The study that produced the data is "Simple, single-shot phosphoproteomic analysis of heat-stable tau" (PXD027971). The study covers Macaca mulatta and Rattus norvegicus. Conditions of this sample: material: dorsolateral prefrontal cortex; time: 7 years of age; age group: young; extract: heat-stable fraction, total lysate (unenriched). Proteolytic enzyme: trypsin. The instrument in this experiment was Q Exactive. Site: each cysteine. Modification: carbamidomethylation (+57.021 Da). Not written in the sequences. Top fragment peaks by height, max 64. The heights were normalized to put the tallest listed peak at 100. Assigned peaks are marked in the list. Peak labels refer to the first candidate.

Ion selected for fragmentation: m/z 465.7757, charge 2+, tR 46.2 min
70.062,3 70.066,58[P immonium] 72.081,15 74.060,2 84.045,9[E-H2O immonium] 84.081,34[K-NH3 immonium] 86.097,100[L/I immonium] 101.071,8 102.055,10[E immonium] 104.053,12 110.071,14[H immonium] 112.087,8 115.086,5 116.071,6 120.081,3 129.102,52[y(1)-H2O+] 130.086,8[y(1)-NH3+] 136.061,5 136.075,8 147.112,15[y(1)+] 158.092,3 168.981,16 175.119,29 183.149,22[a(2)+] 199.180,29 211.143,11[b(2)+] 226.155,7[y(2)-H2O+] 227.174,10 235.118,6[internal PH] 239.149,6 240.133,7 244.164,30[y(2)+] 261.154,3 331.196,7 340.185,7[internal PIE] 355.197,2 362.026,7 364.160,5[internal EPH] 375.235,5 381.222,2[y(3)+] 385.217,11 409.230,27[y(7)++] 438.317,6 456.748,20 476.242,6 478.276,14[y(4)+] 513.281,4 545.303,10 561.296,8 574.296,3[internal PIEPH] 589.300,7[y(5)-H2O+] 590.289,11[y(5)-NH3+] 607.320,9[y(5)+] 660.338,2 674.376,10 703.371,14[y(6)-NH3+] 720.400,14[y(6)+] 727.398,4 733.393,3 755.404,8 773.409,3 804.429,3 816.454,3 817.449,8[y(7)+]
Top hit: IPIEPHPK, probability 99%
Mods: none; Bond coverage: 7 of 7; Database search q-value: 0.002; Observed mass: 929.537 Da